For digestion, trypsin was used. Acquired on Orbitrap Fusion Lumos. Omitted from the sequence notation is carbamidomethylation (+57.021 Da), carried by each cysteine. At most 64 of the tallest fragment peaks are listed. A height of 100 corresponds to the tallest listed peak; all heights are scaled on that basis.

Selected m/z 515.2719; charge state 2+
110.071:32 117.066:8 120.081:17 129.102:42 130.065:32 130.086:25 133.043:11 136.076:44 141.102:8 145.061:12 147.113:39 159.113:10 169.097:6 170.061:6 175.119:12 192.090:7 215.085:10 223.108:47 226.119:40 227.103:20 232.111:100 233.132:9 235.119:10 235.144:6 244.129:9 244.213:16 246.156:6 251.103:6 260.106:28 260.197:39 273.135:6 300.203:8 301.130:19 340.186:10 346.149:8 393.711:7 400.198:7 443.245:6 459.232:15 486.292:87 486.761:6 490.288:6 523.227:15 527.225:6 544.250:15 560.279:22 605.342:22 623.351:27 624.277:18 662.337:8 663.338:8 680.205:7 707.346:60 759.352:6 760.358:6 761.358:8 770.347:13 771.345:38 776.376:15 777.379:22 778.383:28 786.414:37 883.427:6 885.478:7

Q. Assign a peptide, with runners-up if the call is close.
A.
1) GSVYHPEIK [high, 99%]

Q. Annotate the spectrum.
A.
110.071: Imm-H
117.066: a2
129.102: y1-H2O
130.086: y1-NH3
136.076: Imm-Y
145.061: b2
147.113: y1
226.119: b3-H2O
244.129: b3
260.197: y2
340.186: int(PEI)
393.711: y6++
400.198: int(VYH)
443.245: y7++
486.292: y4
486.761: y8++
527.225: int(YHPE)
544.250: b5
605.342: y5-H2O
623.351: y5
770.347: b7
786.414: y6
883.427: b8
885.478: y7